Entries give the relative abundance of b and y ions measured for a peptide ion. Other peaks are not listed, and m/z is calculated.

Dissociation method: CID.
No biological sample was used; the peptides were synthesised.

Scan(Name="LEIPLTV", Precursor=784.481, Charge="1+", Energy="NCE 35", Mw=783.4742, mz=np.array([356.218, 429.271, 453.271, 542.355, 566.355, 667.403, 671.397]), relInt=np.array([10, 1000, 40, 140, 110, 300, 40]), annotation=["b(3)", "y(4)", "b(4)", "y(5)", "b(5)", "b(6)", "y(6)"])

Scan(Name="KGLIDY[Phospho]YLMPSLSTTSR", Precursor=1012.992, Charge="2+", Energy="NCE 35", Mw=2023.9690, mz=np.array([412.292, 464.246, 527.319, 551.278, 589.272, 664.362, 751.394, 770.348, 831.896, 848.447, 863.892, 882.420, 920.434, 925.936, 933.412, 948.944, 979.488, 1046.496, 1092.572, 1177.536, 1255.635, 1474.705, 1498.665, 1561.737, 1613.692, 1726.776]), relInt=np.array([30, 10, 50, 50, 30, 20, 30, 30, 20, 1000, 10, 30, 20, 10, 60, 40, 290, 160, 100, 580, 90, 30, 130, 20, 80, 40]), annotation=["b(4)", "y(4)", "b(5)", "y(5)", "b(9)++", "y(6)", "y(7)", "b(6)", "b(14)++", "y(8)", "y(14)++", "b(15)++", "y(15)++", "b(16)++", "b(7)", "y(16)++", "y(9)", "b(8)", "y(10)", "b(9)", "y(11)", "b(12)", "y(12)", "b(13)", "y(13)", "y(14)"])

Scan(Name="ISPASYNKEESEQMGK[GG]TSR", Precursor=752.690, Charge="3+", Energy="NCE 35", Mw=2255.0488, mz=np.array([363.199, 605.337, 662.358, 698.312, 732.336, 793.398, 819.381, 900.913, 921.457, 944.429, 947.436, 997.960, 1028.474, 1071.990]), relInt=np.array([250, 125, 1000, 250, 250, 500, 250, 375, 250, 875, 125, 125, 875, 250]), annotation=["y(3)", "y(4)", "y(5)", "y(11)++", "b(13)++", "y(6)", "y(13)++", "y(14)++", "y(7)", "y(15)++", "b(16)++", "b(17)++", "y(17)++", "y(18)++"])

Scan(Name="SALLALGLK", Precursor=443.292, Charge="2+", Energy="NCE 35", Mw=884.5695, mz=np.array([147.113, 159.076, 260.197, 272.160, 317.218, 364.257, 385.245, 399.776, 430.302, 456.282, 501.340, 569.366, 614.424, 626.387, 727.508, 739.471, 798.545]), relInt=np.array([50, 310, 40, 470, 240, 930, 310, 20, 230, 120, 860, 150, 990, 50, 1000, 140, 10]), annotation=["y(1)", "b(2)", "y(2)", "b(3)", "y(3)", "y(7)++", "b(4)", "y(8)++", "y(4)", "b(5)", "y(5)", "b(6)", "y(6)", "b(7)", "y(7)", "b(8)", "y(8)"])

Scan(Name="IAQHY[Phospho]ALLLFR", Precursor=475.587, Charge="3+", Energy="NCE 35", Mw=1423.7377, mz=np.array([175.119, 185.128, 218.139, 274.681, 313.187, 322.187, 331.223, 347.141, 382.660, 435.271, 439.202, 450.246, 495.744, 548.355, 552.286, 556.786, 620.816, 625.820, 656.334, 661.440, 693.276, 764.313, 877.397, 990.481]), relInt=np.array([20, 40, 40, 220, 30, 540, 60, 10, 240, 1000, 420, 20, 650, 590, 360, 160, 100, 40, 210, 140, 10, 220, 440, 120]), annotation=["y(1)", "b(2)", "y(3)++", "y(4)++", "b(3)", "y(2)", "y(5)++", "b(5)++", "b(6)++", "y(3)", "b(7)++", "b(4)", "b(8)++", "y(4)", "b(9)++", "y(8)++", "y(9)++", "b(10)++", "y(10)++", "y(5)", "b(5)", "b(6)", "b(7)", "b(8)"])

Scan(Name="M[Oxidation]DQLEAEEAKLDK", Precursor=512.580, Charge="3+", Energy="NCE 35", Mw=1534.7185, mz=np.array([147.113, 252.163, 262.140, 263.070, 287.682, 375.224, 391.128, 416.724, 452.243, 503.319, 504.212, 516.764, 573.306, 574.356, 581.258, 633.255, 637.800, 694.849, 703.398, 704.292, 832.441, 833.335, 903.478, 962.377, 1032.521, 1033.414]), relInt=np.array([20, 20, 40, 130, 100, 90, 150, 90, 950, 330, 170, 150, 1000, 230, 20, 100, 720, 780, 110, 150, 50, 50, 50, 20, 20, 30]), annotation=["y(1)", "y(4)++", "y(2)", "b(2)", "y(5)++", "y(3)", "b(3)", "y(7)++", "y(8)++", "y(4)", "b(4)", "y(9)++", "y(10)++", "y(5)", "b(10)++", "b(5)", "b(11)++", "y(12)++", "y(6)", "b(6)", "y(7)", "b(7)", "y(8)", "b(8)", "y(9)", "b(9)"])

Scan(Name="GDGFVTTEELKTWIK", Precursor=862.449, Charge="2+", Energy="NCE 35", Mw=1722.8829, mz=np.array([260.197, 377.146, 446.276, 459.276, 476.214, 547.324, 574.322, 577.262, 589.290, 624.845, 639.814, 674.380, 675.419, 678.309, 732.854, 747.914, 776.424, 788.503, 789.396, 807.352, 917.545, 936.395, 1046.588, 1049.479, 1147.636, 1177.573, 1248.683, 1278.621, 1347.752, 1464.701, 1577.785]), relInt=np.array([40, 200, 140, 30, 100, 490, 40, 60, 30, 240, 30, 410, 320, 20, 90, 130, 240, 250, 260, 80, 300, 100, 330, 200, 440, 70, 1000, 150, 250, 130, 150]), annotation=["y(2)", "b(4)", "y(3)", "y(7)++", "b(5)", "y(4)", "y(9)++", "b(6)", "b(11)++", "y(10)++", "b(12)++", "y(11)++", "y(5)", "b(7)", "b(13)++", "y(12)++", "y(13)++", "y(6)", "b(14)++", "b(8)", "y(7)", "b(9)", "y(8)", "b(10)", "y(9)", "b(11)", "y(10)", "b(12)", "y(11)", "b(13)", "b(14)"])

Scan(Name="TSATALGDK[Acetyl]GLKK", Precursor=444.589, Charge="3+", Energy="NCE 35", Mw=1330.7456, mz=np.array([189.087, 308.213, 394.237, 432.209, 450.779, 486.298, 536.822, 572.340, 615.419]), relInt=np.array([80, 30, 10, 90, 10, 50, 200, 1000, 150]), annotation=["b(2)", "y(5)++", "y(7)++", "b(5)", "y(8)++", "y(9)++", "y(10)++", "y(11)++", "y(5)"])